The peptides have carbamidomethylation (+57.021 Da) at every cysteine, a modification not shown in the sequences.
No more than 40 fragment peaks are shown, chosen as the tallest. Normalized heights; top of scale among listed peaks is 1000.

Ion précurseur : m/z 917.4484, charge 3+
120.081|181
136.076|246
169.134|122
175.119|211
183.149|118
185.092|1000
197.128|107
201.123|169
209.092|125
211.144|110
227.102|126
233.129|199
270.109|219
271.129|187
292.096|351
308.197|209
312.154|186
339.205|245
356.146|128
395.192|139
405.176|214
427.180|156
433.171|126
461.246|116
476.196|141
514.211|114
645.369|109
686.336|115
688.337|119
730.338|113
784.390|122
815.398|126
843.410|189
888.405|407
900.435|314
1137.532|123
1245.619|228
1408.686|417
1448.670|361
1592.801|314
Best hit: DGPYISPEEAVAIYTTTVHW[Oxidation]LESR, probability 35%
Neutral mass: 2749.323 Da
Fragment assignments:
120.081|181 ?
136.076|246 immonium Y
169.134|122 ?
175.119|211 y1
183.149|118 ?
185.092|1000 ?
197.128|107 ?
201.123|169 ?
209.092|125 ?
211.144|110 ?
227.102|126 ?
233.129|199 ?
270.109|219 b3
271.129|187 ?
292.096|351 ?
308.197|209 ?
312.154|186 ?
339.205|245 ?
356.146|128 internal-PEE
395.192|139 ?
405.176|214 a4
427.180|156 internal-PEEA
433.171|126 b4
461.246|116 ?
476.196|141 ?
514.211|114 ?
645.369|109 ?
686.336|115 ?
688.337|119 y5-H2O
730.338|113 b7
784.390|122 ?
815.398|126 ?
843.410|189 y6
888.405|407 ?
900.435|314 ?
1137.532|123 ?
1245.619|228 y10
1408.686|417 y11
1448.670|361 ?
1592.801|314 y13

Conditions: The study's record names Spodoptera frugiperda and Trichoplusia ni. Proteolysis: trypsin. The peak lists were processed by MaxQuant, which moves fragments of known charge to their 1+ m/z.